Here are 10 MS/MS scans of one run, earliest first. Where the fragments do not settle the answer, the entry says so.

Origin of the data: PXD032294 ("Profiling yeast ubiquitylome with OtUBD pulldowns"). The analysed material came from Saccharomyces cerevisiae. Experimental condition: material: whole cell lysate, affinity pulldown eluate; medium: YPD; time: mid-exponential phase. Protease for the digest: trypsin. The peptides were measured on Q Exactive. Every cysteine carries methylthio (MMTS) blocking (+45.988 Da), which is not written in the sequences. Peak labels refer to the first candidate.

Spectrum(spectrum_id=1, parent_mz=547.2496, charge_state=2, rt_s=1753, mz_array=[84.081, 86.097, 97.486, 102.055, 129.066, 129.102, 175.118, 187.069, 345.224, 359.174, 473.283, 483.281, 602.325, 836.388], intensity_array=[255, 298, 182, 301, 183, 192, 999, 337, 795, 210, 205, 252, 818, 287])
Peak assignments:
175.118 y1+
345.224 y3+
473.283 y4+
602.325 y5+
836.388 y7+
129.066 b2+
187.069 GE internal
86.097 imm. L/I
102.055 imm. E
Possible sequences:
  AGESM[+15.9949]EQGLR [99%]
Matched intensity: 79%
Order taken from the database: A1-G2, S4-M5, G8-L9

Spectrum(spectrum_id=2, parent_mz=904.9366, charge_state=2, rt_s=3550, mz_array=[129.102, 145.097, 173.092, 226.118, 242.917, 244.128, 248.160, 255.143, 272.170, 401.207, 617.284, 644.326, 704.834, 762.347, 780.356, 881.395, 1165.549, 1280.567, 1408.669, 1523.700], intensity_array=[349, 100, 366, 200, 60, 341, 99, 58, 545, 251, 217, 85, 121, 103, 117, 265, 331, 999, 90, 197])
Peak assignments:
1165.549 y9+
1408.669 y11+
704.834 y11++
401.207 b4+
644.326 b6+
129.102 y1-H2O+
Possible sequences:
  SALERSLNEQEEFEK [30%]
  something else [70%]

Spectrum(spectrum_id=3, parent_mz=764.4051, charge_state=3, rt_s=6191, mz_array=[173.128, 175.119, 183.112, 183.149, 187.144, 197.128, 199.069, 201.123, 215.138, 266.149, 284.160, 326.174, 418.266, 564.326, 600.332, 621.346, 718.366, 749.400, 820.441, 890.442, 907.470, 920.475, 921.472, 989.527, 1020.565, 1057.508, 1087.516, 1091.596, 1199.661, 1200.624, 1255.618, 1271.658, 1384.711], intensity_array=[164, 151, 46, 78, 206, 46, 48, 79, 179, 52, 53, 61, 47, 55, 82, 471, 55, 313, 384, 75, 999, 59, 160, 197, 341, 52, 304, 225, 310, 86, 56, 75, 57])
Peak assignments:
175.119 y1+
1271.658 y12+
1384.711 y13+
201.123 b2+
907.470 b8+
1020.565 b9+
183.112 b2-H2O+
890.442 b8-NH3+
173.128 a2+
Possible sequences:
  SLNYAKMVLDAGAQFLTVHGR [60%]
  something else [40%]

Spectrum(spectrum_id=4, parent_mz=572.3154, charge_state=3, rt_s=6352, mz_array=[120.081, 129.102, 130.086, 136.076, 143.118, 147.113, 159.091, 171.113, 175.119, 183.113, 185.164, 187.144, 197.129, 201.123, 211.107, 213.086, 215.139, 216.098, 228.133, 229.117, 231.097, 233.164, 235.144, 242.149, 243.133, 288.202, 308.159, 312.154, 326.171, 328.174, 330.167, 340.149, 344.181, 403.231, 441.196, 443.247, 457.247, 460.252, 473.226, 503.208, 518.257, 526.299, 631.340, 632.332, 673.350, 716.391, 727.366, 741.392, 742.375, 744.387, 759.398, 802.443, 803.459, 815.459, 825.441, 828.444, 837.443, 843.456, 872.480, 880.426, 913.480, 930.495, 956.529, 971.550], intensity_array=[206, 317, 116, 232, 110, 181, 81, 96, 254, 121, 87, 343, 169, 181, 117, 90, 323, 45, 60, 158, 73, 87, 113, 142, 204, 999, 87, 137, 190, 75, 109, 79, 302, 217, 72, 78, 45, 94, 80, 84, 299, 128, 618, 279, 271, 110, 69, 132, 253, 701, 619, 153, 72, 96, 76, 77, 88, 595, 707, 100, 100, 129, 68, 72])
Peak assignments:
175.119 y1+
288.202 y2+
403.231 y3+
518.257 y4+
631.340 y5+
759.398 y6+
872.480 y7+
971.550 y8+
673.350 b6+
744.387 b7+
843.456 b8+
741.392 y6-H2O+
742.375 y6-NH3+
328.174 b6-H2O++
727.366 b7-NH3+
825.441 b8-H2O+
716.391 a7+
815.459 a8+
143.118 AV-CO internal
171.113 AV internal
183.113 IS-H2O internal
201.123 IS internal
216.098 SQ internal
229.117 LD internal
242.149 IQ internal
312.154 ISE-H2O internal
330.167 ISE internal
Possible sequences:
  KISESQAVIQLDDLR [99%]
Matched intensity: 59%
Order taken from the database: K1-Q6

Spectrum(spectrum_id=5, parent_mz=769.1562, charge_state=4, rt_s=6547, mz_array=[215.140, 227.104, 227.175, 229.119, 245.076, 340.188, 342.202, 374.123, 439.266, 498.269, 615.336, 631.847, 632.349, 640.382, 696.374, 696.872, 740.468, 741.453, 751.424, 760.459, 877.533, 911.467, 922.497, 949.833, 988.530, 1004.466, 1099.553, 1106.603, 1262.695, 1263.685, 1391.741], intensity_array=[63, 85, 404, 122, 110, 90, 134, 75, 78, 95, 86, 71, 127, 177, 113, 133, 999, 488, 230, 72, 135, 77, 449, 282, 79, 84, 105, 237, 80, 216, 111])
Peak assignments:
740.468 y6+
877.533 y7+
439.266 y7++
1106.603 y9+
1262.695 y11+
631.847 y11++
1391.741 y12+
696.374 y12++
922.497 y16++
615.336 y16+++
911.467 y24+++
949.833 y25+++
227.175 b2+
342.202 b3+
227.104 PE internal
229.119 LD internal
245.076 DE internal
340.188 PEI internal
374.123 DEE internal
696.872 y12++ isotope
Possible sequences:
  ILDEETDSAKKPEIIEGVNDHPILIER [90%]
Matched intensity: 69%
Order taken from the database: E4-K11, P12-I15, G17-V18, N19-D20, P22-R27

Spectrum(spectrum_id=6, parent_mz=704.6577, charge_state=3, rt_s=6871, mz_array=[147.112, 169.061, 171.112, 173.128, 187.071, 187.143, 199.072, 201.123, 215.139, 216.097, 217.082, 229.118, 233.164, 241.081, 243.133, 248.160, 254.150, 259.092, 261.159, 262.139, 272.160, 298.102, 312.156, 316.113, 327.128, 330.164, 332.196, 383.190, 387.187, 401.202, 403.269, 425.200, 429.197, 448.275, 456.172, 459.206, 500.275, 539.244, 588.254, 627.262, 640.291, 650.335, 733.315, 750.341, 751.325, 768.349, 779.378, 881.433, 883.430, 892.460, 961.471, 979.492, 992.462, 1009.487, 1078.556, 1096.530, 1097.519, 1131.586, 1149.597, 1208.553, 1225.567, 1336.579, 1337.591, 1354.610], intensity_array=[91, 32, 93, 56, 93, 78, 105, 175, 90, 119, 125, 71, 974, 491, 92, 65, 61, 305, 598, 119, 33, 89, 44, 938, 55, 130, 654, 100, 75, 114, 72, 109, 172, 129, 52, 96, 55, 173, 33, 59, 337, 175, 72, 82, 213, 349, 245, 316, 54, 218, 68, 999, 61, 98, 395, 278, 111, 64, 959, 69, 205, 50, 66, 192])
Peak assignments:
147.112 y1+
262.139 y2+
425.200 y3+
539.244 y4+
640.291 y5+
768.349 y6+
881.433 y7+
1009.487 y8+
1096.530 y9+
1225.567 y10+
1354.610 y11+
259.092 b2+
316.113 b3+
429.197 b4+
750.341 y6-H2O+
751.325 y6-NH3+
992.462 y8-NH3+
1337.591 y11-NH3+
241.081 b2-H2O+
298.102 b3-H2O+
627.262 b6-H2O+
401.202 a4+
254.150 GIT-H2O internal
272.160 GIT internal
312.156 ITD-H2O internal
330.164 ITD internal
387.187 GITD internal
459.206 TDIE internal
Possible sequences:
  [+42.0106]-SEGITDIEESQIQTNYDK [99%]
Matched intensity: 42%
Order taken from the database: S1-E2, T5-I7
Likely interfering peptide: FIAVSLESDSLTK/2 at m/z 705.38, with y2+ 248.160, b2+ 261.159, b3+ 332.196, y4+ 448.275, y6+ 650.335, y7+ 779.378, y8+ 892.460, y9+ 979.492, y10+ 1078.556, y11+ 1149.597

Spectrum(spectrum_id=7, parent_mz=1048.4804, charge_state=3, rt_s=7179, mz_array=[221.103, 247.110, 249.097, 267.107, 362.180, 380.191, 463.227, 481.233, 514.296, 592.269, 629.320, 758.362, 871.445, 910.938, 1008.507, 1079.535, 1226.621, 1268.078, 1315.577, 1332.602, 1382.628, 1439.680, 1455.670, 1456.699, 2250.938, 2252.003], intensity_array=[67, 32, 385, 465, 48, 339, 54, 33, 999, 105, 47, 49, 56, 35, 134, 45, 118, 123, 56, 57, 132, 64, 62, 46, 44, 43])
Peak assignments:
514.296 y4+
629.320 y5+
758.362 y6+
871.445 y7+
1008.507 y8+
1079.535 y9+
1226.621 y10+
1455.670 y12+
1382.628 y24++
267.107 b2+
380.191 b3+
481.233 b4+
1315.577 b23++
249.097 b2-H2O+
362.180 b3-H2O+
463.227 b4-H2O+
592.269 b5-H2O+
Possible sequences:
  EHLTEGGNMAFHNHLNDFAHIEDPLER [90%]
Matched intensity: 86%
Order taken from the database: E1-H2, E5-L15, N16-D17, P24-R27

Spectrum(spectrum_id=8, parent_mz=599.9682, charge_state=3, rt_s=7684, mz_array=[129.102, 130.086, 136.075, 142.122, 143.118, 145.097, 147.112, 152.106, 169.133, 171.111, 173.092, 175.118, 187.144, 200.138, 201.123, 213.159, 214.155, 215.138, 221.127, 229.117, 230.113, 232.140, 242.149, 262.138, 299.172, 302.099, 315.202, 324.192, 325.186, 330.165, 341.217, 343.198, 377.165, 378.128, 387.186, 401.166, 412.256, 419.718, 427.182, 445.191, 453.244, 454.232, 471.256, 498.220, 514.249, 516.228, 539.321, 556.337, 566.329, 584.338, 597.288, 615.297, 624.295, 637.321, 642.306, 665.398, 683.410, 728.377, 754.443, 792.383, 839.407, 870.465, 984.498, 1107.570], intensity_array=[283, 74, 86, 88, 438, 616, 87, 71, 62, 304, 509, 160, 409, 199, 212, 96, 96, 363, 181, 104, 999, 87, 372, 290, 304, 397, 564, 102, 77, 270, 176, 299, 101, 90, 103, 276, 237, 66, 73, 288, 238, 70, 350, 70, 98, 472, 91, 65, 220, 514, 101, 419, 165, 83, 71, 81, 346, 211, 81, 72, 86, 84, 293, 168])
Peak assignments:
147.112 y1+
262.138 y2+
377.165 y3+
637.321 y5+
1107.570 y9+
792.383 y13++
215.138 b2+
129.102 y1-H2O+
130.086 y1-NH3+
187.144 a2+
Possible sequences:
  LTFDDVNDKLFIDDK [90%]
Matched intensity: 14%
Order taken from the database: L1-T2, F3-V6, N7-L10, F11-I12

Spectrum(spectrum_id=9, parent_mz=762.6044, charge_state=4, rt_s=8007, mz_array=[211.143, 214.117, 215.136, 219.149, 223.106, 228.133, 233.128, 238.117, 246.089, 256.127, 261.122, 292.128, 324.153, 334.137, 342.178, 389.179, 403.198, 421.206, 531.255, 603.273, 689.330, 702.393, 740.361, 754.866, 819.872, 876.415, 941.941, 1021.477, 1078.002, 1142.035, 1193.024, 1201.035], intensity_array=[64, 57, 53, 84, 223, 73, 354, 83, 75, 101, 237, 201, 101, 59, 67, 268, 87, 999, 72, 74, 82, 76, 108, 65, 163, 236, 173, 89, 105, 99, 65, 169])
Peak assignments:
223.106 y2+
324.153 y3+
421.206 y4+
603.273 b6+
819.872 b15++
876.415 b16++
941.941 b17++
1078.002 b20++
403.198 y4-H2O+
531.255 y5-H2O+
256.127 b3-NH3+
342.178 b4-H2O+
211.143 PL internal
214.117 NV internal
228.133 VQ internal
246.089 MN internal
Possible sequences:
  KSGSNEEHKDGQPLMLMNSAMNVQPTGF [90%]
Matched intensity: 56%
Order taken from the database: K1-E6, E7-M15, N18-A20, M21-Q24, G27-F28

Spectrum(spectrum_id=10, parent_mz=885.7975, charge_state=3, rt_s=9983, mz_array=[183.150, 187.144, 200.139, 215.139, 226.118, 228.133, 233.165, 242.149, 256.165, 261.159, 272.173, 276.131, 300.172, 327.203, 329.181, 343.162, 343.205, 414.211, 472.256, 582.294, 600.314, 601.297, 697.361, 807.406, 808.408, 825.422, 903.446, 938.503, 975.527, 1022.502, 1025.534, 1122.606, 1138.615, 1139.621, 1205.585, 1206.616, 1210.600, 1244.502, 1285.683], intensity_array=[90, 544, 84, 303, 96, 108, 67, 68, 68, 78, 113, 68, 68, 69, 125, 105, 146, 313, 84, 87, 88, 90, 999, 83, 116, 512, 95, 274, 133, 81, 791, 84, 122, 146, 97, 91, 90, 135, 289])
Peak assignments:
272.173 y2+
343.205 y3+
472.256 y4+
600.314 y5+
697.361 y6+
825.422 y7+
938.503 y8+
1025.534 y9+
1138.615 y10+
1285.683 y11+
215.139 b2+
329.181 b3+
582.294 y5-H2O+
807.406 y7-H2O+
808.408 y7-NH3+
1206.616 b11-NH3+
187.144 a2+
200.139 IN-CO internal
226.118 QP internal
228.133 IN internal
233.165 FL-CO internal
242.149 LQ internal
261.159 FL internal
1139.621 y10+ isotope
Possible sequences:
  TINPSLLENLQM[+15.9949]FLSIQPQEARP [99%]
Matched intensity: 77%
Order taken from the database: T1-I2, P4-M12, R22-P23